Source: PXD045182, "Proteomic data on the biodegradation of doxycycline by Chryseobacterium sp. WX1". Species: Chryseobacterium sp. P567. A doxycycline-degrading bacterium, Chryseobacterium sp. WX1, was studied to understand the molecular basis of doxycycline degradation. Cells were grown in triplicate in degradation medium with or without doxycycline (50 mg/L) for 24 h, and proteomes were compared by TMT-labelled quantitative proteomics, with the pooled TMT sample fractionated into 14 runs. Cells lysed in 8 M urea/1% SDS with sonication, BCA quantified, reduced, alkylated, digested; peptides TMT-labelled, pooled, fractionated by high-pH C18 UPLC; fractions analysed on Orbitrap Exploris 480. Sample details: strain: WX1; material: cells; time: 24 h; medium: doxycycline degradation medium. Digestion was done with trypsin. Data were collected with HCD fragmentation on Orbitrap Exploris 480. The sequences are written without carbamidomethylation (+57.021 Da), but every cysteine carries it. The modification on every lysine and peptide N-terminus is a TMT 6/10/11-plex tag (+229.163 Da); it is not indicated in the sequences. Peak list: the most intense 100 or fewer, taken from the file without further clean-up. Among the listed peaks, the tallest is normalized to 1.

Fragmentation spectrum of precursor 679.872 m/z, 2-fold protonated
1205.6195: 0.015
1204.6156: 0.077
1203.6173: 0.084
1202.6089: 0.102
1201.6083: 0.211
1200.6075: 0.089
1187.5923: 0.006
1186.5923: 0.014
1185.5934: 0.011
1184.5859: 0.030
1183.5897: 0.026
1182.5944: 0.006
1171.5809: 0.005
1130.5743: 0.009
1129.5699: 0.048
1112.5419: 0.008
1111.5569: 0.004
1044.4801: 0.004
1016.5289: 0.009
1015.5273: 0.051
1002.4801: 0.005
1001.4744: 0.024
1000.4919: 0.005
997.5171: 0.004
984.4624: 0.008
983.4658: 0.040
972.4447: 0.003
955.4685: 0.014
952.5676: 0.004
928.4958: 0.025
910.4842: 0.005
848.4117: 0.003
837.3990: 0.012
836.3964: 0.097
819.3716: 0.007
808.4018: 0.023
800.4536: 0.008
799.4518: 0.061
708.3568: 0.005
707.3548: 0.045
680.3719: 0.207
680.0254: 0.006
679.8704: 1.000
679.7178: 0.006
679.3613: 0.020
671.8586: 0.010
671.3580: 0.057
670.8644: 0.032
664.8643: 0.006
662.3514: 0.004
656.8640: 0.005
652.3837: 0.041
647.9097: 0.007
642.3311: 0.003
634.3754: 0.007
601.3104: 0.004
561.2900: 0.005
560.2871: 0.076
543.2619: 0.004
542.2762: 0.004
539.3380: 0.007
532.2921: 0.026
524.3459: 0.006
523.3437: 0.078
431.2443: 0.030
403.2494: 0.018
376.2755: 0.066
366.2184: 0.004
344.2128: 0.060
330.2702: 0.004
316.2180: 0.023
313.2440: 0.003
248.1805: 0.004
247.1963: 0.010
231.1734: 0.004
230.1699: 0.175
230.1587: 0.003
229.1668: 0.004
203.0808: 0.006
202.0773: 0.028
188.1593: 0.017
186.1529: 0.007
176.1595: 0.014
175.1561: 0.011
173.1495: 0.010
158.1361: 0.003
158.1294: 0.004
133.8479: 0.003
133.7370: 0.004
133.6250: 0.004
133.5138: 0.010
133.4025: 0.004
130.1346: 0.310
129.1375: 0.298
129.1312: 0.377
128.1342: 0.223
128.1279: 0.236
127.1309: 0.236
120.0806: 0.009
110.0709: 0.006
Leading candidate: NSEFEFK, 99%
Formula: C57[13C]8H97N11[15N]2O18
Calculated mass: 1357.7284 Da
Backbone bonds with an ion: 6 of 6
Measured neutral mass: 1357.729 Da
Residues whose order the peaks leave open: none
Labelled peaks: 120.0806 imm F, 127.1309 reporter ion, 128.1279 reporter ion, 128.1342 reporter ion, 129.1312 reporter ion, 129.1375 reporter ion, 130.1346 reporter ion, 230.1699 intact tag, 231.1734 intact tag isotope, 316.2180 a1, 344.2128 b1, 376.2755 y1, 403.2494 a2, 431.2443 b2, 523.3437 y2, 524.3459 y2 isotope, 532.2921 a3, 542.2762 b3-H2O, 543.2619 b3-NH3, 560.2871 b3, 561.2900 b3 isotope, 634.3754 y3-H2O, 652.3837 y3, 670.8644 parent-H2O^2+, 671.3580 parent-NH3^2+, 671.8586 parent-NH3^2+ isotope, 679.3613 a4, 679.8704 parent^2+, 680.3719 parent^2+ isotope, 707.3548 b4, 708.3568 b4 isotope, 799.4518 y4, 800.4536 y4 isotope, 808.4018 a5, 819.3716 b5-NH3, 836.3964 b5, 837.3990 b5 isotope, 910.4842 y5-H2O, 928.4958 y5, 955.4685 a6, 983.4658 b6, 984.4624 b6 isotope, 997.5171 y6-H2O, 1015.5273 y6, 1016.5289 y6 isotope